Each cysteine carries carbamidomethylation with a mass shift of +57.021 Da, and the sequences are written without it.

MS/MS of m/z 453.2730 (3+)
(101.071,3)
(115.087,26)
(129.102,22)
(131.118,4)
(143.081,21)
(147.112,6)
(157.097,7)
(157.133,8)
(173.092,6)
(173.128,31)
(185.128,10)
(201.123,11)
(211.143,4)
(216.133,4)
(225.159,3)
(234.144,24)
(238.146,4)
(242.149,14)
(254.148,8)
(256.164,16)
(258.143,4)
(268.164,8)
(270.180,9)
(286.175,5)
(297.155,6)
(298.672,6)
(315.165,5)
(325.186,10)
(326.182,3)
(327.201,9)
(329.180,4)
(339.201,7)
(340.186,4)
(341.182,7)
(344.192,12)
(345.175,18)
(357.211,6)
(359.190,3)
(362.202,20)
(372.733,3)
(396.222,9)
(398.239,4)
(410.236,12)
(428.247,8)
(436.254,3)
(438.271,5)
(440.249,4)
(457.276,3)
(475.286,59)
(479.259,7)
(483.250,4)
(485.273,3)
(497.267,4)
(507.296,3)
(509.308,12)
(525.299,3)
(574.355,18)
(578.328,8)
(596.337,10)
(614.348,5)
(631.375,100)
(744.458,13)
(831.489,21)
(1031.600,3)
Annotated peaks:
  147.112 y1
  234.144 y2
  362.202 y3
  475.286 y4
  238.146 y4^2
  574.355 y5
  631.375 y6
  744.458 y7
  372.733 y7^2
  831.489 y8
  1031.600 y10
  143.081 b2
  256.164 b3
  327.201 b4
  428.247 b5
  614.348 b7
  129.102 y1-H2O
  216.133 y2-H2O
  344.192 y3-H2O
  345.175 y3-NH3
  173.092 y3-NH3^2
  457.276 y4-H2O
  507.296 y10-H2O^2
  410.236 b5-H2O
  509.308 b6-H2O
  596.337 b7-H2O
  115.087 a2
  157.097 int GV
  157.133 int AI-CO
  173.128 int TV-CO
  185.128 int AI
  201.123 int TV
  242.149 int LQ
  258.143 int SLG
  268.164 int IAT-H2O
  270.180 int LGV
  286.175 int IAT
  329.180 int LQS
  357.211 int AIAT
  359.190 int ATVS
  398.239 int GVLQ
  101.071 immonium Q
Top candidate: AAIATVSLGVLQSK (0.99)
Mods: none
Elemental formula: C60H108N16O19
Share of listed intensity explained: 83%
Bonds covered: 12 of 13
Residues the ladder does not order: none

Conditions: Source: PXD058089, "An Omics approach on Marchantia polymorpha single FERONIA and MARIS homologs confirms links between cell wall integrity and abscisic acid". Taxon: Marchantia polymorpha. Recorded for this sample: run type: fraction series; material: thallus with rhizoids; pooled conditions: Tak-1, Tak-2, Mpfer-1, Mpmri-1; extract: strong cation exchange fractionation; fraction: SCX fraction 5. Digestion enzyme: trypsin. These are HCD spectra acquired on Q Exactive Plus.